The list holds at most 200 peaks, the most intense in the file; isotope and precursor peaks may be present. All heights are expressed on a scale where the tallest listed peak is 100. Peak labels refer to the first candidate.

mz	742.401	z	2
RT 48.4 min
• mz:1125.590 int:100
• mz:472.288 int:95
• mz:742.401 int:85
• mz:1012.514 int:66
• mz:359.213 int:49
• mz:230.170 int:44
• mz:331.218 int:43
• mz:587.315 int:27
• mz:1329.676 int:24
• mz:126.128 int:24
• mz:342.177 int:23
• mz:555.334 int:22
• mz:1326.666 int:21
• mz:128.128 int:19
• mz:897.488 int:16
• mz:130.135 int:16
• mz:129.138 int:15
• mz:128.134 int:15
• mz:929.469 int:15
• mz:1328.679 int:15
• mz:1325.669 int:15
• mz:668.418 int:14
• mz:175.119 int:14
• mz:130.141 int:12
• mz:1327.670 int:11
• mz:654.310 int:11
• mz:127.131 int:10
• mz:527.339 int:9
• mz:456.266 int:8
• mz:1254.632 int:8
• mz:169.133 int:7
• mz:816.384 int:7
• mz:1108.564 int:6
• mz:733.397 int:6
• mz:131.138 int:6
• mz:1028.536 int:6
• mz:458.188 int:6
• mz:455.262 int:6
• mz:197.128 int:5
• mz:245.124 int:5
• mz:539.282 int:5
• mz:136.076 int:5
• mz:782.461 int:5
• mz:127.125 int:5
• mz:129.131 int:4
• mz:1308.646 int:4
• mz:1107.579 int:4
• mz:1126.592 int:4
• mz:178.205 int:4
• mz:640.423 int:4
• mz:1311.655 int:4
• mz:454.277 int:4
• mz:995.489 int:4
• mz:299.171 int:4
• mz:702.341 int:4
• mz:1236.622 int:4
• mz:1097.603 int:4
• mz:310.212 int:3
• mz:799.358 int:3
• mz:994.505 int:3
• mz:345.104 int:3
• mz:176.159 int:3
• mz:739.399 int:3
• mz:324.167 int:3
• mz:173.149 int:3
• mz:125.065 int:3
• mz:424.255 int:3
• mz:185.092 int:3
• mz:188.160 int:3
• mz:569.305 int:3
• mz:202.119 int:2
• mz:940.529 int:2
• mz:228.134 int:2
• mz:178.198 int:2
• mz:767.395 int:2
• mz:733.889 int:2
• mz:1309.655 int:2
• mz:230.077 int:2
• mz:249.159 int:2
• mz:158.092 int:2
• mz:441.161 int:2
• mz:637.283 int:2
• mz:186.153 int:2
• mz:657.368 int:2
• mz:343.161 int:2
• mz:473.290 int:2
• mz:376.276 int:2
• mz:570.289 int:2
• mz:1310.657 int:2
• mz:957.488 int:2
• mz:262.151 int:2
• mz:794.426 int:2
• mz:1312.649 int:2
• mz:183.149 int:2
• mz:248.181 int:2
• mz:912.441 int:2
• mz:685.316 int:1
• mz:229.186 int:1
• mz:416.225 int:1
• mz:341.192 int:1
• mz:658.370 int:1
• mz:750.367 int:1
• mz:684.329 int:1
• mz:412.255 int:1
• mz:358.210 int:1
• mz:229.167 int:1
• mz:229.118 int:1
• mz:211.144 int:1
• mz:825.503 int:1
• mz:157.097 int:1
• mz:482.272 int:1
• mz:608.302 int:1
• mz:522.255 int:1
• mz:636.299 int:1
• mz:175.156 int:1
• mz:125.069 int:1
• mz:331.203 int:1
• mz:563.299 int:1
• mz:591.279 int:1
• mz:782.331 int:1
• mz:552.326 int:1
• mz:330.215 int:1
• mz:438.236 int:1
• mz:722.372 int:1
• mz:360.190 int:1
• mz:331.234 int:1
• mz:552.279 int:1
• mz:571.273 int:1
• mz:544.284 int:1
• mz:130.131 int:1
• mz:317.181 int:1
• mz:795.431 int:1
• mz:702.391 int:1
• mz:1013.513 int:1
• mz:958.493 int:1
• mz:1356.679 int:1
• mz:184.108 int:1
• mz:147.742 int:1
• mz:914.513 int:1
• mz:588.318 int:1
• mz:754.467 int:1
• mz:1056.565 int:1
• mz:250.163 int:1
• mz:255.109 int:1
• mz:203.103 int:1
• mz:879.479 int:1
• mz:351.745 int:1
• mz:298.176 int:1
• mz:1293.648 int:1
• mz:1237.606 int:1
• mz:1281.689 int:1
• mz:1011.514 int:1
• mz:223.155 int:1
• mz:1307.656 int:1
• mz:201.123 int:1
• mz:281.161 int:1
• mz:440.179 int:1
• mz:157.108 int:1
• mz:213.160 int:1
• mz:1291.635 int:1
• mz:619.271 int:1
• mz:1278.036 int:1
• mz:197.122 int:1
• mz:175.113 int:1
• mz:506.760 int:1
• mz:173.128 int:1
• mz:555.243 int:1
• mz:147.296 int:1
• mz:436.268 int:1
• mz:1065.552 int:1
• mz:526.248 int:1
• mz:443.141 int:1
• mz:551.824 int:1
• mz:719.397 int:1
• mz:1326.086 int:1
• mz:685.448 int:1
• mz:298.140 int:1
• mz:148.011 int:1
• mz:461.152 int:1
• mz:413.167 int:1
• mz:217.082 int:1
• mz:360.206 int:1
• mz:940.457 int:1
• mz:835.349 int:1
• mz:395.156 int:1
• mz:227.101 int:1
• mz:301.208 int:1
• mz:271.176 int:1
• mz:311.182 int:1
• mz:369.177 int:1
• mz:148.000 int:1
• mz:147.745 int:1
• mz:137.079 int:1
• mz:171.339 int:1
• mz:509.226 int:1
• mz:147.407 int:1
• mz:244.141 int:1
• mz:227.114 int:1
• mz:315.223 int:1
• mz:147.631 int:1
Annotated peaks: 175.119 y1, 262.151 y2, 472.288 y4, 587.315 y5, 702.341 y6, 816.384 y7, 929.469 y8, 1028.536 y9, 563.299 y10 2+, 359.213 b1, 456.266 b2, 555.334 b3, 668.418 b4, 782.461 b5, 897.488 b6, 1012.514 b7, 1125.590 b8, 157.108 y1-H2O, 158.092 y1-NH3, 244.141 y2-H2O, 245.124 y2-NH3, 341.192 y3-H2O, 342.177 y3-NH3, 454.277 y4-H2O, 455.262 y4-NH3, 569.305 y5-H2O, 570.289 y5-NH3, 684.329 y6-H2O, 685.316 y6-NH3, 343.161 y6-NH3 2+, 799.358 y7-NH3, 912.441 y8-NH3, 1011.514 y9-NH3, 879.479 b6-H2O, 994.505 b7-H2O, 995.489 b7-NH3, 1107.579 b8-H2O, 1108.564 b8-NH3, 331.218 a1, 527.339 a3, 640.423 a4, 754.467 a5, 1097.603 a8, 733.397 prec-H2O 2+, 733.889 prec-NH3 2+, 742.401 prec 2+, 157.097 internal PS-CO, 169.133 internal PV-CO, 183.149 internal LP-CO, 185.092 internal PS, 197.128 internal PV, 201.123 internal DL-CO, 211.144 internal LP, 213.160 internal VL, 228.134 internal LN, 229.118 internal DL, 230.077 internal ND, 298.176 internal LPS, 310.212 internal PVL, 345.104 internal NDD, 424.255 internal PVLN, 458.188 internal LNDD, 539.282 internal PVLND, 654.310 internal PVLNDD, 230.170 intact tag, 126.128 tag reporter, 127.125 tag reporter, 127.131 tag reporter, 128.128 tag reporter, 128.134 tag reporter, 129.131 tag reporter, 129.138 tag reporter, 130.131 tag reporter, 130.135 tag reporter, 130.141 tag reporter, 131.138 tag reporter, 473.290 y4 13C, 588.318 y5 13C, 1013.513 b7 13C, 1126.592 b8 13C
Possible peptides:
- (tmt)-EPVLNDDLPSR: very strong, 99%
Modified residues: a TMT 6/10/11-plex tag on the N-terminus
Molecular formula: C61[13C]4H107N16[15N]O22
Calculated monoisotopic mass: 1482.7881 Da
Explained intensity: 80%
Protein: Dimethylaniline monooxygenase [N-oxide-forming] 2 (Fmo2, Q8K2I3)
Taxon: Mus musculus

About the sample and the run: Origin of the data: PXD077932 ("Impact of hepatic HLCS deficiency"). The sample derives from Mus musculus. Protein digestion was performed with trypsin. Acquired on Orbitrap Fusion Lumos with HCD.